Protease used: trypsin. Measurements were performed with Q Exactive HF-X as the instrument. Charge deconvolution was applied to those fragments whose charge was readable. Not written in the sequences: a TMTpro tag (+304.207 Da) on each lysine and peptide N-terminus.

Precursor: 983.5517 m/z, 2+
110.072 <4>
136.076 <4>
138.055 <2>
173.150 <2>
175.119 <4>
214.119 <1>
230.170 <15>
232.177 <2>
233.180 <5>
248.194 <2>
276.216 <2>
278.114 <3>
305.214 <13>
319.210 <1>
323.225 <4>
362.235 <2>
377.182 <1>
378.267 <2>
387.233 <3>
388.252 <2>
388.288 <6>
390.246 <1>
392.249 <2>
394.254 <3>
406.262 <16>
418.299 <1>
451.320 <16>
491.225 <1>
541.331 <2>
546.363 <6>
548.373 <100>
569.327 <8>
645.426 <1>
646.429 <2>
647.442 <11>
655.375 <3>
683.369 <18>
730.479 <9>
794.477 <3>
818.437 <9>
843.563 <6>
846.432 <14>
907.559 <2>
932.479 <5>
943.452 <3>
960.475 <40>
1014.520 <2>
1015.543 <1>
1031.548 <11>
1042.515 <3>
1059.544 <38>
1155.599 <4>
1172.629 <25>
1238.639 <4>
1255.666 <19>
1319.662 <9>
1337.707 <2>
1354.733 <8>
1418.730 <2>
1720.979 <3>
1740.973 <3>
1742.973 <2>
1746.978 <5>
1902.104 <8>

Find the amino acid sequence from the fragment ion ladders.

The uncharged mass of the precursor at m/z 983.5517 (2+) is 1965.089 Da.

Starting from water plus a proton (19.018), the y series reads from the C-terminus:
y1 451.320: +432.302 = K(+304.21)
y2 548.373: +97.053 = P
y3 647.442: +99.069 = V
y4 794.477: +147.035 = M(+15.99)
y5 907.559: +113.082 = L/I
Delta mass, final y ion to intact peptide (MH+): 1058.54 = residues not identified by this step

The b series goes from the N-terminus, and its starting value is a proton (1.007):
b1 406.262: +405.255 = T with the terminal +304.21
b2 569.327: +163.065 = Y
b3 683.369: +114.042 = N
b4 846.432: +163.063 = Y
b5 960.475: +114.043 = N
b6 1059.544: +99.069 = V
b7 1172.629: +113.085 = L/I
b8 1319.662: +147.033 = M(+15.99)
b9 1418.730: +99.068 = V
Gap between the last b ion and the whole peptide (MH+, less water): 529.36 = perhaps K(+304.21) + P (order unknown)

The matching sequence is TYNYNVLM[Oxidation]VPK, which has a calculated mass of 1965.089 Da. These steps cannot tell L from I.

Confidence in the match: confident
Peak identities: y1 451.320, y2 548.373, y3 647.442, y4 794.477, y5 907.559, b1 406.262, b2 569.327, b3 683.369, b4 846.432, b5 960.475, b6 1059.544, b7 1172.629, b8 1319.662, b9 1418.730, y4-CH4SO 730.479, y5-CH4SO 843.563, b5-NH3 943.452, b6-NH3 1042.515, b7-NH3 1155.599, b8-CH4SO 1255.666, b9-CH4SO 1354.733, a1 378.267, a2 541.331, a3 655.375, a4 818.437, a5 932.479, a6 1031.548, internal NV 214.119, internal YN 278.114, internal YNV 377.182, internal NYNV 491.225, immonium Y 136.076, tag ion 305.214